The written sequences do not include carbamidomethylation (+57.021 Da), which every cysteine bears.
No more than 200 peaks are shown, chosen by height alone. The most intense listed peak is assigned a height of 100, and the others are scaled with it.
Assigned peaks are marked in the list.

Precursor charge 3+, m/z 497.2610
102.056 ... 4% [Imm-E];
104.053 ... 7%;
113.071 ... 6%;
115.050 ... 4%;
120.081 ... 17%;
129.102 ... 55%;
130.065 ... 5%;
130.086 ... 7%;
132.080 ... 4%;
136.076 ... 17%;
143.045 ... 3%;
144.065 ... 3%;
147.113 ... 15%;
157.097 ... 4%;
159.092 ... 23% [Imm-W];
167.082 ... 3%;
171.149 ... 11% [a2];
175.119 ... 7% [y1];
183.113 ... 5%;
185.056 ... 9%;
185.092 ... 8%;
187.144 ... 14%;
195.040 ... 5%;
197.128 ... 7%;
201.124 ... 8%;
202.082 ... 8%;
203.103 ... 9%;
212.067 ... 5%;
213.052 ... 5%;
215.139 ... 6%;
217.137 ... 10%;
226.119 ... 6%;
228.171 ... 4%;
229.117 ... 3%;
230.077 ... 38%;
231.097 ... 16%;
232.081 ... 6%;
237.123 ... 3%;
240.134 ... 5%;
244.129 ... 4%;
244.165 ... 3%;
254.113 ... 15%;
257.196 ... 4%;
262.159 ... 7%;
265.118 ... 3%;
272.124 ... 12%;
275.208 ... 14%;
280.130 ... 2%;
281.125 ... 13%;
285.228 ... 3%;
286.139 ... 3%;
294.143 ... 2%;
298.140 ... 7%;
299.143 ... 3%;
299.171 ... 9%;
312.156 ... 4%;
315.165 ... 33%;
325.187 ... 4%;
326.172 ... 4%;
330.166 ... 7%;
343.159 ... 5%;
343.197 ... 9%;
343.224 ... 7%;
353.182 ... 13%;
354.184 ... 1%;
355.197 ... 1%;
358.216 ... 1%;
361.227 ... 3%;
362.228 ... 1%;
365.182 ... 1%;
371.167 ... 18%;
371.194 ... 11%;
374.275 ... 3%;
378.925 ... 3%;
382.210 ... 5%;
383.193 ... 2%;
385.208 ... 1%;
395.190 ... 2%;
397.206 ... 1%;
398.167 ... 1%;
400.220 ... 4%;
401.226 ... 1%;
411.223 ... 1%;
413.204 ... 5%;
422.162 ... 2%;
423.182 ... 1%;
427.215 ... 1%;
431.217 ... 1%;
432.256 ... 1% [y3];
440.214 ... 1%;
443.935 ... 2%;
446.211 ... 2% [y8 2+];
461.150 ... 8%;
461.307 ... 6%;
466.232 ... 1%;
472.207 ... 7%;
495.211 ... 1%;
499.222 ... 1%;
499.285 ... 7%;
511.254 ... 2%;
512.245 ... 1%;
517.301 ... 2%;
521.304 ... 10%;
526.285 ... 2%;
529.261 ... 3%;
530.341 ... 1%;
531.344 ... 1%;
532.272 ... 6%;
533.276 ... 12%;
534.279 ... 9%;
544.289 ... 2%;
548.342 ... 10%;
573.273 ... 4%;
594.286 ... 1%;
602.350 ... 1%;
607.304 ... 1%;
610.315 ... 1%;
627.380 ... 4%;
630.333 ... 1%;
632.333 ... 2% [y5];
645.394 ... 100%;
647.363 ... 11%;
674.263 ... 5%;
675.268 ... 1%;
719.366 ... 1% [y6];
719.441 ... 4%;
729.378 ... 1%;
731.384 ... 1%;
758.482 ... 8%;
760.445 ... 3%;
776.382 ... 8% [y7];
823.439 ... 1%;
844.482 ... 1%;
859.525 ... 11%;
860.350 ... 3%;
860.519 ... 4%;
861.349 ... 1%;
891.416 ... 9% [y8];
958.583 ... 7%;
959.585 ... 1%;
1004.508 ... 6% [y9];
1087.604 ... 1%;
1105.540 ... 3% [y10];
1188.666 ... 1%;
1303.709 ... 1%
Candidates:
  VVWTLDGSAEKER: fairly confident, 90%
Mods: none; Molecular formula: C65H104N18O22; Theoretical neutral mass: 1488.7573 Da; Error: +2.6 ppm; Share of listed intensity explained: 8%; Bond coverage: 8 of 12; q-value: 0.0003; Precursor neutral mass: 1488.761 Da; Order not fixed by the main ion series: V1-W3, A9-E10, K11-E12
Probably mixed in: NALTEVTIPSSVKK (3+), giving 147.11 = y1, 275.21 = y2, 299.17 = b3, 374.28 = y3, 400.22 = b4, 461.31 = y4, 529.26 = b5, 548.34 = y5, 645.39 = y6, 729.38 = b7, 859.53 = y8

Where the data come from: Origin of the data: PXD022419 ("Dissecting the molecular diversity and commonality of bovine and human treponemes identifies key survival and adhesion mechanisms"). Conditions of this sample: material: cell pellet. Peptides were generated by digestion with trypsin. Tandem mass spectra were obtained on Q Exactive.